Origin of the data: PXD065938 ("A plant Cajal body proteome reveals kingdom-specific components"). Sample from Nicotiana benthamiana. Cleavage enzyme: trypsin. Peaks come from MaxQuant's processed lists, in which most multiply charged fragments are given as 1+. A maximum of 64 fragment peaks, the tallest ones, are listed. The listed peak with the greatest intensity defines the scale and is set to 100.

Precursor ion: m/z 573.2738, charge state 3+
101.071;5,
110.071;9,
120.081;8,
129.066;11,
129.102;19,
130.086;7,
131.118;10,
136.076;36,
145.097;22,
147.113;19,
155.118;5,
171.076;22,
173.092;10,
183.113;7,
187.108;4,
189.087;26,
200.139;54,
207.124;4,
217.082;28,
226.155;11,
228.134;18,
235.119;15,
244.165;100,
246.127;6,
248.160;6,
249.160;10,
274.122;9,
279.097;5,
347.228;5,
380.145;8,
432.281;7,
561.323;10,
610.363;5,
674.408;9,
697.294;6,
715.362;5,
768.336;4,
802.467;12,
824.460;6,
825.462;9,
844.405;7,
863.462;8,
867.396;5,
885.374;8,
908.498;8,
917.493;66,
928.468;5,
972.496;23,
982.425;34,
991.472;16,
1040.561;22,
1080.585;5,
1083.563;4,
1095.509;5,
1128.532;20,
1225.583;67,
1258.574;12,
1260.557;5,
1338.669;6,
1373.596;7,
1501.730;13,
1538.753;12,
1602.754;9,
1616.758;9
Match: TDYLPHFEADAVDPK
Probability correct: 0.99
Runners-up: none
Modified residues: none; Elemental formula: C78H112N18O26; Mass error: +0.0 ppm; Intensity explained: 47%; Bond coverage: 11 of 14; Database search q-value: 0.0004; Measured neutral mass: 1716.800 Da
Ion assignments: 110.071: imm. H, 120.081: imm. F, 129.102: y1-H2O, 130.086: y1-NH3, 136.076: imm. Y, 147.113: y1, 189.087: a2, 207.124: int. PH-CO, 217.082: b2, 226.155: y2-H2O, 235.119: int. PH, 244.165: y2, 279.097: int. DY, 380.145: b3, 697.294: int. PHFEAD, 715.362: y7, 844.405: y8, 991.472: y9, 1128.532: y10, 1225.583: y11, 1260.557: b11, 1338.669: y12, 1501.730: y13, 1616.758: y14